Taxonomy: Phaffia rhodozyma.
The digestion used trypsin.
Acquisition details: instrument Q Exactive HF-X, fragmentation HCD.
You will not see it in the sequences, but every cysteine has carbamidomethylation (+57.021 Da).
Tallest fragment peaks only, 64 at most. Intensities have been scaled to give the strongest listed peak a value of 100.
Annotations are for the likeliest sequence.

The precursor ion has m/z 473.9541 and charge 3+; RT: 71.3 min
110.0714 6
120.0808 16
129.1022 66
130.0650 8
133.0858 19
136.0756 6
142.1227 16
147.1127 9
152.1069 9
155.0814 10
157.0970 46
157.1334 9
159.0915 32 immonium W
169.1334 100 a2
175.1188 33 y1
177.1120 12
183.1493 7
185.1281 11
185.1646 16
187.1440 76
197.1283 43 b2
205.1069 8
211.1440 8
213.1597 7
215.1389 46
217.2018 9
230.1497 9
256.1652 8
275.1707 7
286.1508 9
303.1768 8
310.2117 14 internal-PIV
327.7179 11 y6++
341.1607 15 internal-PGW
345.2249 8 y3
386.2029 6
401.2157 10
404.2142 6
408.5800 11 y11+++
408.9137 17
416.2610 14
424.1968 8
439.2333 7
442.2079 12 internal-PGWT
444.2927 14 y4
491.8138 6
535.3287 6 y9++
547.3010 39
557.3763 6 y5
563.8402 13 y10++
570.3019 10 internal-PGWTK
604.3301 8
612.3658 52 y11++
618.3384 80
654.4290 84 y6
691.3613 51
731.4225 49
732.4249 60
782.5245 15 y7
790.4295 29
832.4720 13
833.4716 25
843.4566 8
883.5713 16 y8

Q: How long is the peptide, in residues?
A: Residues: 13.

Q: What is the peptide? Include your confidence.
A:
1) PVPGWTKPIVIGR, firm